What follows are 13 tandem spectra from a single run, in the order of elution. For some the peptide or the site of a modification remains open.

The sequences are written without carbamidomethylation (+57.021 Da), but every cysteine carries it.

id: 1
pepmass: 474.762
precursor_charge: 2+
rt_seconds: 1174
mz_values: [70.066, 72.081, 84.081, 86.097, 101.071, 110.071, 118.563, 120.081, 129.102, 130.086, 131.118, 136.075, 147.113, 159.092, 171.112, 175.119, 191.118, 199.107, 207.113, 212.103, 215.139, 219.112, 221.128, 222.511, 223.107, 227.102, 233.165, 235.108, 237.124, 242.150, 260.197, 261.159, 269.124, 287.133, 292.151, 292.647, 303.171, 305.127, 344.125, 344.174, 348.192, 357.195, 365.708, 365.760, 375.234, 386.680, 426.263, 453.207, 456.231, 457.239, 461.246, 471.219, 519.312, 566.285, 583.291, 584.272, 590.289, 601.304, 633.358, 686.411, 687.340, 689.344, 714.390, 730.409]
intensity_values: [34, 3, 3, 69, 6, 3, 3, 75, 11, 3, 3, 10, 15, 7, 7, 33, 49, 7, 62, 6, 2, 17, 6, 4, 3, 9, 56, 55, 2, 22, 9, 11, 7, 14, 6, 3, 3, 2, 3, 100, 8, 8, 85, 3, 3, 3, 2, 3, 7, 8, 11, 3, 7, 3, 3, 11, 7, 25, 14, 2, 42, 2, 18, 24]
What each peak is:
  147.113 y1
  260.197 y2
  519.312 y5
  633.358 y6
  730.409 y7
  365.708 y7²⁺
  219.112 b2
  129.102 y1-H2O
  130.086 y1-NH3
  357.195 y7-NH3²⁺
  191.118 a2
  471.219 PNSAT internal
  70.066 immonium P
  84.081 immonium K-NH3
  86.097 immonium L/I
  120.081 immonium F
Proposed peptides:
  FAPNSATIK: 75%
Precursor neutral mass: 947.509 Da

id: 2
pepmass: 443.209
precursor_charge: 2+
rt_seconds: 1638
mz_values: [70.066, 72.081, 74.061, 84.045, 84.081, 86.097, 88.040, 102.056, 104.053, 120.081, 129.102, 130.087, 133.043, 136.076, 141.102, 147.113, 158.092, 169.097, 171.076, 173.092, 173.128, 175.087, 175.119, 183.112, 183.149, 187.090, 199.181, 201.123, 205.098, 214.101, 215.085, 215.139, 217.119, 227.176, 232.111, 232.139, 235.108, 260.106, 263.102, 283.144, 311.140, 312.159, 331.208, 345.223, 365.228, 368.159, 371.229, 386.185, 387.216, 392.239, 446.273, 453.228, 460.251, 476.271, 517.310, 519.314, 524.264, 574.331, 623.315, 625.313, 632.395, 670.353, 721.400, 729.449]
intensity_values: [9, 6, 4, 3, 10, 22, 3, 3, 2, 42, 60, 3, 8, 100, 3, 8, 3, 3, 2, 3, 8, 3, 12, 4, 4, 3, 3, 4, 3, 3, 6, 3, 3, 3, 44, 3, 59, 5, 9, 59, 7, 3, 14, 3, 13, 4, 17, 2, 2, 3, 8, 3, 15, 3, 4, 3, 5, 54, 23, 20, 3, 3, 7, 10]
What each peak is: nothing assigned
Proposed peptides: unassigned
Precursor neutral mass: 884.403 Da
A peptide near this m/z would explain some peaks: YFGATIGR, 2+, precursor 442.73. Ions: y1 175.119, y2 232.139, b2 311.140, y3 345.223, b3 368.159, y4 446.273, y5 517.310, y6 574.331, y7 721.400

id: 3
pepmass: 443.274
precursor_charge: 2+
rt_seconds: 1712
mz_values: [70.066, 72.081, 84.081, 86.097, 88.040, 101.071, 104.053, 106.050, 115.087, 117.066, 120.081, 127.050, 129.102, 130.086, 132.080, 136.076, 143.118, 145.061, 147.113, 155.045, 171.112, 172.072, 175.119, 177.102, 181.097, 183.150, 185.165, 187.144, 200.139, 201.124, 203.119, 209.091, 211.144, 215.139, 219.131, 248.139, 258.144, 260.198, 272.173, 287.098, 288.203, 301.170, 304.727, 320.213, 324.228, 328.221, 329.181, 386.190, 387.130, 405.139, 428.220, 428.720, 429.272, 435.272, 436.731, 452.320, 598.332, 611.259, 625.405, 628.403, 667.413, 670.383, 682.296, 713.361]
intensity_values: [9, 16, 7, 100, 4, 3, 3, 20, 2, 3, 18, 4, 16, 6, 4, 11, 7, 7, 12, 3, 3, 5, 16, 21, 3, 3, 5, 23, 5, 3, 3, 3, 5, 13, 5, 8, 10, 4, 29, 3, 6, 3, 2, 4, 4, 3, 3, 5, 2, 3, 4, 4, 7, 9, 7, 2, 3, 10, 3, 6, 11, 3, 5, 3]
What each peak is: nothing assigned
Proposed peptides: no peptide assigned
Precursor neutral mass: 884.533 Da

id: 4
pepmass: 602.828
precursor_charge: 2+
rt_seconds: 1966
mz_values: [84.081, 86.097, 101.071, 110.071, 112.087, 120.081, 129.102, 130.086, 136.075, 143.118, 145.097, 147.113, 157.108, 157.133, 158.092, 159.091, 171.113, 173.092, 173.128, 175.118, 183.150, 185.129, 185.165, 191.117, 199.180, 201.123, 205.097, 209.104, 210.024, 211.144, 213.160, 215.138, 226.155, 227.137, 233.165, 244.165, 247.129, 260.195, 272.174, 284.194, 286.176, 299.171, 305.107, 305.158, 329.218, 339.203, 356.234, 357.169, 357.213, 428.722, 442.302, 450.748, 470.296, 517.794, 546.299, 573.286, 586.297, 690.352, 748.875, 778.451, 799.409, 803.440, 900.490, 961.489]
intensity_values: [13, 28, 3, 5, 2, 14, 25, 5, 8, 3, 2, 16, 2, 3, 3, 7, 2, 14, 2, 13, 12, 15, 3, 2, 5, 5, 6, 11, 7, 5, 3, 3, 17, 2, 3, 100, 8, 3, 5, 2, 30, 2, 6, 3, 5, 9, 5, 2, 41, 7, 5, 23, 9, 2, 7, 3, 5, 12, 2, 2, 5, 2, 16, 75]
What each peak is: nothing assigned
Proposed peptides: no peptide assigned
Precursor neutral mass: 1203.641 Da

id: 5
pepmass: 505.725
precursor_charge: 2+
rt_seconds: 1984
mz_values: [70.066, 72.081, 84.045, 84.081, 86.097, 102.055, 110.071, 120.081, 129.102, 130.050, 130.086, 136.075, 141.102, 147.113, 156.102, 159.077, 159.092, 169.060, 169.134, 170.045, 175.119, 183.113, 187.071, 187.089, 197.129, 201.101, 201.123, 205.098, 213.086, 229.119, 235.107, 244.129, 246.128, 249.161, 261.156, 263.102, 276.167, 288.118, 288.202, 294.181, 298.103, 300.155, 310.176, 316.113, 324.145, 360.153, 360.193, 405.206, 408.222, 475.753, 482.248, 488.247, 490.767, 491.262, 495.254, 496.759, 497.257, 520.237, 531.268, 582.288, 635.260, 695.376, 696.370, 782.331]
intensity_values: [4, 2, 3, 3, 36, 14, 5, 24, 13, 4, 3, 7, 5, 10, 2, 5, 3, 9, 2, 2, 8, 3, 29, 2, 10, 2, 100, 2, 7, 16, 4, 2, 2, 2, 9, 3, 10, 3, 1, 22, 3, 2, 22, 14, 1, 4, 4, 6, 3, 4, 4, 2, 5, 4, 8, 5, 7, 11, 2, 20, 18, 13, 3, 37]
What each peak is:
  175.119 y1
  276.167 y2
  405.206 y3
  520.237 y4
  635.260 y5
  782.331 y6
  229.119 b2
  201.123 a2
  235.107 FD-CO internal
  263.102 FD internal
  84.045 immonium E-H2O
  86.097 immonium L/I
  102.055 immonium E
  120.081 immonium F
Proposed peptides:
  DIFDDETR: 90%
Formula: C42H63N11O18
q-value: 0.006
Precursor neutral mass: 1009.435 Da
Order not fixed by the main ion series: D1-I2

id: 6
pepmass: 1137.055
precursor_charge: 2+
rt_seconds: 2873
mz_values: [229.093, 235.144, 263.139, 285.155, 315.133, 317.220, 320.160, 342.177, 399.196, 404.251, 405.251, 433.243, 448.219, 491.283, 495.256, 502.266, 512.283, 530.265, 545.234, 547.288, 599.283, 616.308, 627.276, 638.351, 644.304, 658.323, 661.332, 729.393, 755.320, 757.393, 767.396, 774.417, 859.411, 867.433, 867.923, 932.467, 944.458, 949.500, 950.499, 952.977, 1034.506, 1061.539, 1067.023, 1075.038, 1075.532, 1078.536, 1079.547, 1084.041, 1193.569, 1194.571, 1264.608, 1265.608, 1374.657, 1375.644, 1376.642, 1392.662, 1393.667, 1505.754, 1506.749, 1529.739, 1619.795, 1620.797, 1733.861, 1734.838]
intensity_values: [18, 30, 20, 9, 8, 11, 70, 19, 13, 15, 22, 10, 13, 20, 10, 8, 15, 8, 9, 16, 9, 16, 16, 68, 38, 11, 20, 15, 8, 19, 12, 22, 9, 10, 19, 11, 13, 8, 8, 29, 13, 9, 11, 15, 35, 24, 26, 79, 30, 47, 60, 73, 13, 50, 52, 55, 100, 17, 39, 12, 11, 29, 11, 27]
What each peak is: nothing assigned
Proposed peptides: unknown
Precursor neutral mass: 2272.095 Da

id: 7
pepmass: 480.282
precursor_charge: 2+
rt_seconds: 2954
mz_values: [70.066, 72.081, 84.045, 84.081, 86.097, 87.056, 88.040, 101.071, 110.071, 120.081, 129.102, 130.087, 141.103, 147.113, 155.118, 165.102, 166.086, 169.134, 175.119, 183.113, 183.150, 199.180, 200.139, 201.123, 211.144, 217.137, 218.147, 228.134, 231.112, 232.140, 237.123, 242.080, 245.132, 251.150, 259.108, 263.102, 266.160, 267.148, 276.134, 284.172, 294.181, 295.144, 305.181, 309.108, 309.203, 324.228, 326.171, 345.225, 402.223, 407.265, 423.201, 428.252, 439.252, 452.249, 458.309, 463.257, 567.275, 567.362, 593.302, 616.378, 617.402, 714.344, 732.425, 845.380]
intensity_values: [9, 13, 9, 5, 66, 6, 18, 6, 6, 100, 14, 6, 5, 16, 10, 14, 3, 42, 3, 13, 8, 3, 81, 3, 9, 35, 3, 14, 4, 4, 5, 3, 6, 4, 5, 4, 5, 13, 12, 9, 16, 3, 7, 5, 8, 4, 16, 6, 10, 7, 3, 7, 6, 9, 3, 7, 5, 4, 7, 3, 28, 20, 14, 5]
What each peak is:
  147.113 y1
  294.181 y2
  407.265 y3
  617.402 y5
  309.203 y5²⁺
  732.425 y6
  228.134 b2
  129.102 y1-H2O
  130.087 y1-NH3
  87.056 a1
  200.139 a2
  183.150 PL-CO internal
  211.144 PL internal
  324.228 PLI internal
  326.171 IDP internal
  439.252 IDPL internal
  70.066 immonium P
  84.081 immonium K-NH3
  86.097 immonium L/I
  88.040 immonium D
  120.081 immonium F
Proposed peptides:
  NIDPLIFK: 70%
Precursor neutral mass: 958.549 Da
Another precursor seems to contribute: LMFDFSAK, 2+, precursor 479.74. Ions: y2 218.147, b2 245.132, y3 305.181, y4 452.249, y5 567.275, y6 714.344, y7 845.380

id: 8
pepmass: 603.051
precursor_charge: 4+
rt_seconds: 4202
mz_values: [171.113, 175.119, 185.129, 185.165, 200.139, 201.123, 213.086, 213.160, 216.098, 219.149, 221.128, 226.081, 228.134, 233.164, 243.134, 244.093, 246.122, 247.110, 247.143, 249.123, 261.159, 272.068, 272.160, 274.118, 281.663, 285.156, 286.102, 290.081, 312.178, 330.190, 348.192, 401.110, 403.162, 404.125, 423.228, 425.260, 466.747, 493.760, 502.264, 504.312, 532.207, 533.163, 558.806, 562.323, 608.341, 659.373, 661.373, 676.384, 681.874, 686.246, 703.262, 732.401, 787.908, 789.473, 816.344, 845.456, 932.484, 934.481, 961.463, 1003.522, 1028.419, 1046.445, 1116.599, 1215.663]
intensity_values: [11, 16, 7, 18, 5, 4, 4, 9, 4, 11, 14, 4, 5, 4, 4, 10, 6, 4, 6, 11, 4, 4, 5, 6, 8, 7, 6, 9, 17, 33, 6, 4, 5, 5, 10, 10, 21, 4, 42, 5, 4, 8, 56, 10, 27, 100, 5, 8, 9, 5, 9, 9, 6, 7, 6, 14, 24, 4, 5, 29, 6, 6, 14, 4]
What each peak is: nothing assigned
Proposed peptides: no reliable match
Precursor neutral mass: 2408.175 Da

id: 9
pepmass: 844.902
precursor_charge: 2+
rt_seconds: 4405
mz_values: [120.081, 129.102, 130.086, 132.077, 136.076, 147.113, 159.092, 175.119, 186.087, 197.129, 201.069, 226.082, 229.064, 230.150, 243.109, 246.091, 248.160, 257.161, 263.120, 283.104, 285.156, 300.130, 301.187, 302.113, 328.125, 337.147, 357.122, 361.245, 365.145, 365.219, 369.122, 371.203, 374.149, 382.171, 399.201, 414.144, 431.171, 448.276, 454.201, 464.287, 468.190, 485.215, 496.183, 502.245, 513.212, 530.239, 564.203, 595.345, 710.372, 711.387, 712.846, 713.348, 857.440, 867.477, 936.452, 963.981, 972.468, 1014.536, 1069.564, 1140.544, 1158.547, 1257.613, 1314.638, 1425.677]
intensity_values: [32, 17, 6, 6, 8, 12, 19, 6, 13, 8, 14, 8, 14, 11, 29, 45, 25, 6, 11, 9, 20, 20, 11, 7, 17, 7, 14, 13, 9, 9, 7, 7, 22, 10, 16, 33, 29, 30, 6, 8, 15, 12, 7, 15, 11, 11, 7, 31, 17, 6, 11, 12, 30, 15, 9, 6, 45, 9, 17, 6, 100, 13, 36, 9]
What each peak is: nothing assigned
Proposed peptides: unassigned
Precursor neutral mass: 1687.789 Da

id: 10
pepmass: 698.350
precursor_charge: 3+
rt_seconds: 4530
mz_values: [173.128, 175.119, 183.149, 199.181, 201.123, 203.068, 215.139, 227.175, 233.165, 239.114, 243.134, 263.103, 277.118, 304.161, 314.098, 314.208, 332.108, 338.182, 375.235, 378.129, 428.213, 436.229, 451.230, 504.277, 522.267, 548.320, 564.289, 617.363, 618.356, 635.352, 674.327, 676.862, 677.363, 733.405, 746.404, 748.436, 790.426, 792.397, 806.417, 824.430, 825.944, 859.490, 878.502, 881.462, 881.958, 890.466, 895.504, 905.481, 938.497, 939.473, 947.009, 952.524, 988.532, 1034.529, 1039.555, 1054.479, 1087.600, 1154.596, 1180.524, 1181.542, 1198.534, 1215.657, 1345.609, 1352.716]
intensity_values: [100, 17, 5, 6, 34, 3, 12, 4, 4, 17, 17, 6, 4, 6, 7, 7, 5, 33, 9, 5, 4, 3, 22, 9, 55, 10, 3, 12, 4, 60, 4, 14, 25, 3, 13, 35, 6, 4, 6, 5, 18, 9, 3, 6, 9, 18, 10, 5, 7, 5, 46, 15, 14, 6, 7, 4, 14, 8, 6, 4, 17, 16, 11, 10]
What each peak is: nothing assigned
Proposed peptides: no confident match
Precursor neutral mass: 2092.028 Da
A peptide near this m/z would explain some peaks: SILEANLHQVEIELESIR, 3+, precursor 698.38. Ions: y1 175.119, b2 201.123, b3 314.208, y3 375.235, y4 504.277, y5 617.363, y6 746.404, y7 859.490, y8 988.532, y9 1087.600, y10 1215.657, y11 1352.716

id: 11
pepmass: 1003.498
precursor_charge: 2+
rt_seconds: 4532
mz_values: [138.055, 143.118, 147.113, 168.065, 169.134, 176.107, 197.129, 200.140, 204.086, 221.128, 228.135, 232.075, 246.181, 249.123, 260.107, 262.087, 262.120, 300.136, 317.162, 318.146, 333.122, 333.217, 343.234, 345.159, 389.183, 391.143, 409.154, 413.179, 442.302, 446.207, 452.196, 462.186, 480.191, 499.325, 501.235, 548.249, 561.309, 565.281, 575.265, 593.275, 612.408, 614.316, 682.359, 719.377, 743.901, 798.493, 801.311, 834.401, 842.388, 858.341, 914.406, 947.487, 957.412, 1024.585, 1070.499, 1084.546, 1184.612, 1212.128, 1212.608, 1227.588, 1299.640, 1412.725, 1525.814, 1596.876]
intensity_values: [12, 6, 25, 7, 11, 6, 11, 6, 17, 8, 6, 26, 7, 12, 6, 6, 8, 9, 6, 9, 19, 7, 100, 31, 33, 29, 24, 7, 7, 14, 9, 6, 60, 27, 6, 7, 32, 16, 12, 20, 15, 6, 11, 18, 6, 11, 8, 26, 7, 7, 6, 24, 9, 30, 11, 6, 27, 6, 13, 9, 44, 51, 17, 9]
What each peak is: nothing assigned
Proposed peptides: none found
Precursor neutral mass: 2004.981 Da

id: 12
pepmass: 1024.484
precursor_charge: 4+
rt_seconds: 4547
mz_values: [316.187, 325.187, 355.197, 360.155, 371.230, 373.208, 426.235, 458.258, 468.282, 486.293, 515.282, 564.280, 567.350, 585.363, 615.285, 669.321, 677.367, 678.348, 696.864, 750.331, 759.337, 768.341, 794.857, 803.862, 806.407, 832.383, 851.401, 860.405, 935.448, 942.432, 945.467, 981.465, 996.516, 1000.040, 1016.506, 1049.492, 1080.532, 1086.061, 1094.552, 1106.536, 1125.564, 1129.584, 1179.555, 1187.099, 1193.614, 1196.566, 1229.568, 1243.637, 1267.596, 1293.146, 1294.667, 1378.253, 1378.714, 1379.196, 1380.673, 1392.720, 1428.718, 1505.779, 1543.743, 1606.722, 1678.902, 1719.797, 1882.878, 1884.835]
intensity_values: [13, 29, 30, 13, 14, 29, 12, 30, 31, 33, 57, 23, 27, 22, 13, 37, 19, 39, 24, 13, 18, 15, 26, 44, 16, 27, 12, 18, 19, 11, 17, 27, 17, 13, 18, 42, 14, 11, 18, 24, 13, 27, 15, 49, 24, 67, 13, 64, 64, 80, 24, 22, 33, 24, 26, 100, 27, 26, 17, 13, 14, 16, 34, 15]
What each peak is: nothing assigned
Proposed peptides: unassigned
Precursor neutral mass: 4093.907 Da
A peptide near this m/z would explain some peaks: TLTGIVIDSGDGVTHVIPVAEGYVIGSCIK, 3+, precursor 1024.21. Ions: b3 316.187, b4 373.208, b5 486.293, y5 564.280, b6 585.363, y6 677.367, y9 996.516, y10 1125.564, y13 1392.720, b17 1678.902

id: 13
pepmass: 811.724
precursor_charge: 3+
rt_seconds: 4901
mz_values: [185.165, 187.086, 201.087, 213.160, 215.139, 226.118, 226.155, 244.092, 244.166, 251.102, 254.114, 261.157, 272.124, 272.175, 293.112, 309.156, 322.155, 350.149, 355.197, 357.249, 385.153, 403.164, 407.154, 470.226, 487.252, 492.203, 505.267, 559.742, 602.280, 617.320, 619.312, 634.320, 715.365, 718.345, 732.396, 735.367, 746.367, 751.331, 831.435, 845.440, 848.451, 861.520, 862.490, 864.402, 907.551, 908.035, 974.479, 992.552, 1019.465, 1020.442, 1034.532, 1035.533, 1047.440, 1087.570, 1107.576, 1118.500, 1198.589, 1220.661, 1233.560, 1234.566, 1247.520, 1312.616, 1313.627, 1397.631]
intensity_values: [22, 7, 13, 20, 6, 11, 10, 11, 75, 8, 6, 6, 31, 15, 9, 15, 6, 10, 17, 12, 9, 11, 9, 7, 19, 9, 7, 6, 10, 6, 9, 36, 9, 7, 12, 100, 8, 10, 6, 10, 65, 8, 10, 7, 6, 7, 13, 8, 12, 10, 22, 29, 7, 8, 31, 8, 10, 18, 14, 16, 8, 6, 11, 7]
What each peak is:
  261.157 y2
  617.320 y5
  746.367 y6
  845.440 y7
  974.479 y8
  1087.570 y9
  1047.440 b9
  1118.500 b10
  1247.520 b11
Proposed peptides:
  MPNFADIEEAEVIEVEENLNK: 90%
Formula: C105H165N25O39S
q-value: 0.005
Precursor neutral mass: 2432.150 Da
Order not fixed by the main ion series: M1-E9, E17-L19, N20-K21

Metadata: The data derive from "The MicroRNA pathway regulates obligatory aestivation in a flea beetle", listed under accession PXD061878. In terms of species, the sample is from Psylliodes chrysocephalus. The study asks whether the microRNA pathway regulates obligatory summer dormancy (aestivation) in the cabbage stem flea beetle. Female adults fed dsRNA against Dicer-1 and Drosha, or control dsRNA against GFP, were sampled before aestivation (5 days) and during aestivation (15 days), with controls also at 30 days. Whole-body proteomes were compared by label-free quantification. Enzyme used for proteolysis: trypsin. The spectra come from Q Exactive, and fragmentation was by HCD.